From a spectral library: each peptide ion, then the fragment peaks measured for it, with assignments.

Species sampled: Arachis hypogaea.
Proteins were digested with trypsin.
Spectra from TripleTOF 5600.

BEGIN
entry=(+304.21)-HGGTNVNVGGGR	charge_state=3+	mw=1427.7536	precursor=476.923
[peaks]
110.071  1000 <imm(H)>
122.069  48
129.100  135
136.074  374
141.096  56
143.101  49
145.098  56
145.110  32
147.109  51
153.107  132
155.079  32
161.111  33
162.097  31
163.107  45
167.090  47
195.088  102
201.182  177
203.183  92
214.119  40
219.191  98
221.098  104
221.193  35
221.637  44 <b1++>
235.117  38
240.097  39
247.131  41
249.098  57
258.098  32
267.109  35
275.126  33
284.124  46
305.210  73 <whole tag>
323.220  97
324.132  50
329.151  31 <y4-NH3+>
346.180  60 <y4+>
353.160  54
368.156  32
381.151  53
407.173  33
414.278  56 <a1+>
435.158  36
440.280  39
442.274  73 <b1+>
445.251  39 <y5+>
451.316  95
490.225  31
499.286  35 <b2+>
518.209  35
544.218  32
544.245  31
547.247  37
556.308  41 <b3+>
559.283  76 <y6+>
559.308  40
572.214  32
575.234  41
674.309  32
753.391  40 <b5-H2O+>
771.403  33 <b5+>
772.394  32 <y8+>
776.388  37
833.416  61
1079.479  43
END
How sure: secure

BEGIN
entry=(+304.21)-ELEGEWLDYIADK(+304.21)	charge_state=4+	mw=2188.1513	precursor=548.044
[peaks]
102.053  209
110.070  156
132.079  139
136.073  1000 <imm(Y)>
143.101  226
145.100  279
157.133  139
159.089  889 <imm(W)>
170.049  121
175.118  174
201.176  349
201.187  209
203.186  224
205.184  157
215.132  162
219.191  424
243.131  154
255.085  225
272.176  207
300.163  279
305.203  208
305.205  243
380.168  156
398.180  139
406.262  155 <a1+>
415.195  142
418.299  139
420.234  334
433.250  169
434.244  782
434.264  486 <b1+>
434.279  121
451.307  730
451.334  557
508.335  369
531.378  144
566.336  399 <y2+>
566.360  243
574.382  121
580.361  229
587.353  148
589.323  125
600.413  173
618.397  173
637.375  694 <y3+>
663.320  364
663.354  200
676.397  190
698.345  190
733.411  328 <b4+>
750.452  173 <y4+>
751.479  124
763.487  190
781.470  208
826.383  178
826.424  130
843.399  171
862.419  139
862.446  488 <b5+>
862.464  262
894.568  181
1023.610  121
1048.532  208 <b6+>
1276.654  247 <b8+>
END
How sure: secure

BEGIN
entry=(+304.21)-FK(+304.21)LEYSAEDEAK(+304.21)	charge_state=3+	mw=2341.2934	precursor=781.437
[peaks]
110.071  91
136.072  90 <imm(Y)>
138.038  90
139.085  92
141.095  193
143.097  219
145.104  214
147.109  220
159.103  167
161.110  109
163.105  149
188.111  129
201.182  1000
203.182  258
205.189  156
215.131  105
219.193  595
221.188  151
251.150  78
304.165  64
305.209  260 <whole tag>
323.218  94
329.184  59
381.143  64
424.291  157 <a1+>
451.301  149
451.320  330 <y1+>
452.269  239
452.285  232 <b1+>
461.303  85
469.299  84
499.330  88 <b3++>
522.354  143 <y2+>
549.858  70
563.348  64
631.893  64
633.375  103 <y3-H2O+>
651.407  84 <y3+>
666.399  127
688.899  97 <b6++>
715.429  59 <b7-H2O++>
766.414  118 <y4+>
775.458  78
822.507  77
884.567  209 <b2+>
908.531  64
910.975  90 <b10++>
955.521  67
966.489  87 <y6+>
969.664  98 <a3+>
1019.524  71
1019.560  225
1053.550  160 <y7+>
1062.536  61
1063.066  66
1126.692  279
1126.700  77 <b4+>
1126.736  138
1257.681  66
1289.765  115 <b5+>
1358.770  59 <b6-H2O+>
1576.889  64 <b8+>
1691.908  222 <b9+>
2342.278  793 <prec+>
END
How sure: secure

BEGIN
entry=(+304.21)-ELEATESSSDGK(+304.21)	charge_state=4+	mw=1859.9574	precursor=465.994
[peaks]
102.052  214
102.058  237
106.062  147
110.068  502
130.066  188
136.073  237
138.036  383
140.056  189
141.095  214
143.101  286
145.100  363
147.112  305
153.106  476
159.077  164
159.105  260
160.085  258
163.093  167
163.109  164
171.110  154
175.121  164
183.074  211
201.181  646
203.186  263
205.188  164
213.082  190
215.122  237
219.187  331
219.199  453
221.194  357
223.200  147
231.092  147
244.135  164
259.100  165
303.198  142
304.224  147
305.215  237
305.219  214
321.209  331
323.211  305
323.230  190
327.146  126
373.216  241
374.230  141
376.252  220
406.261  148 <a1+>
418.295  130
434.252  1000 <b1+>
451.309  369
451.325  260 <y1+>
463.277  130
501.311  130
503.281  171
508.315  194
508.337  354 <y2+>
529.334  141 <b2-H2O+>
547.315  214
547.346  211 <b2+>
581.308  124
590.317  211
623.366  188 <y3+>
661.396  131
676.363  126
676.398  478
710.394  171 <y4+>
END
How sure: secure

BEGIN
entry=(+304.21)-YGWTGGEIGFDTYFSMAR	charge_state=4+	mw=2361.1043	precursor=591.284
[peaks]
130.063  626
132.080  153
136.074  948 <imm(Y)>
143.099  139
145.101  139
147.105  167
153.109  167
159.093  589 <imm(W)>
171.091  181
175.119  251 <y1+>
177.099  166
187.068  167
201.179  361
203.186  152
216.118  139
219.193  226
229.128  139 <y2-NH3+>
235.107  152 <internal FS>
244.097  236
263.140  362
304.231  114
305.205  198
334.151  123
345.147  124
360.172  124 <y3-NH3+>
377.189  165 <y3+>
418.303  156
420.239  133
421.174  142 <internal GFDT>
434.250  304
440.266  170
451.306  292
451.330  235
464.231  530 <y4+>
468.263  167
468.280  391 <b1+>
489.326  127
525.293  506 <b2+>
538.349  159
548.339  156
564.395  117
594.262  124 <y5-NH3+>
611.294  1000 <y5+>
611.326  167
638.340  166
652.405  119
665.366  212
676.374  129
683.383  249 <a3+>
711.379  195 <b3+>
774.346  375 <y6+>
774.383  125
775.394  139
822.501  194
875.434  125
876.408  179
921.577  124
926.481  208 <b6+>
931.513  159
990.442  261 <y8+>
1055.534  289
1194.537  152 <y10+>
1195.558  194
1225.648  170
END
How sure: secure

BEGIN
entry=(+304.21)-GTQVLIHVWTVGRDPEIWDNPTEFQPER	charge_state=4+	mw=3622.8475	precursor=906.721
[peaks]
110.070  771 <imm(H)>
130.064  147
143.101  241
145.100  148
159.090  376 <imm(W)>
161.111  162
175.120  375 <y1+>
199.109  153 <internal PT>
201.184  409
203.183  187
209.141  227
219.191  362
227.101  214 <internal PE>
251.148  134 <internal IH>
362.231  254 <b1+>
371.159  131
384.183  188 <y3-NH3+>
384.200  134
386.201  187
401.211  496 <y3+>
451.302  194
451.325  248
452.275  155
463.285  200 <b2+>
529.287  167
539.346  127
563.350  174 <a3+>
591.320  272
591.340  993 <b3+>
662.425  147
676.329  220 <y5+>
676.354  154
690.378  421
690.402  628 <b4+>
690.424  466
715.346  171
775.490  127
803.477  1000
803.506  714 <b5+>
803.539  174
805.400  147 <y6+>
814.423  201
916.560  499 <b6+>
916.596  626
941.454  155
1003.456  261
1003.487  388 <y8+>
1003.515  361
1053.606  174
1053.652  289 <b7+>
1117.519  507 <y9+>
1117.557  396
1143.538  148 <y19++>
1152.689  221 <b8+>
1233.561  156
1236.569  273 <y20++>
1237.087  301
1237.605  140
1286.638  194
1355.634  241
1418.648  204 <y11+>
1811.922  282
2094.153  175
2708.308  336 <y22+>
END
How sure: secure